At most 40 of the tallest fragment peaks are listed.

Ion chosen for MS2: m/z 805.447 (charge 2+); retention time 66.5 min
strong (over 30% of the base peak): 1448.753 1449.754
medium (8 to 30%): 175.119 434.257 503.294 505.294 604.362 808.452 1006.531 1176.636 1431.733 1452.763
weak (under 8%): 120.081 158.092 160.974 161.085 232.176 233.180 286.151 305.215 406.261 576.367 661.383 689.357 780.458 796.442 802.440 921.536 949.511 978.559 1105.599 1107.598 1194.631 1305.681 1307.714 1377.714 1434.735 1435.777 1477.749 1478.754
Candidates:
#1 (tmtpro)-EAVGFLGESLQR | very strong
PTMs: a TMTpro tag on the N-terminus
Chemical formula: C65[13C]7H117N17[15N]2O22
Explained intensity: 45%
Cleavages seen: 11 of 11
Organism: Mus musculus
Precursor neutral mass: 1608.879 Da
Peak annotations:
ion	m/z
imm(F)	120.081
y1-NH3	158.092
y1	175.119
y2-NH3	286.151
intact tag	305.215
a1	406.261
b1	434.257
y4	503.294
b2	505.294
a3	576.367
b3	604.362
b4	661.383
y6	689.357
a5	780.458
precursor-H2O++	796.442
y7	802.440
b5	808.452
b6	921.536
y8	949.511
b7	978.559
y9	1006.531
y10	1105.599
b8	1107.598
y11	1176.636
b9	1194.631
b10	1307.714
b11	1435.777

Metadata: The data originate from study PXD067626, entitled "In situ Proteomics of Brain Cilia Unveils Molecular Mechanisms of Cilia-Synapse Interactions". Taxon: Mus musculus. Recorded for this sample: extract: streptavidin-enriched biotinylated proteins; fraction: fraction 5. Proteins were proteolysed with trypsin. The fragments were produced by HCD.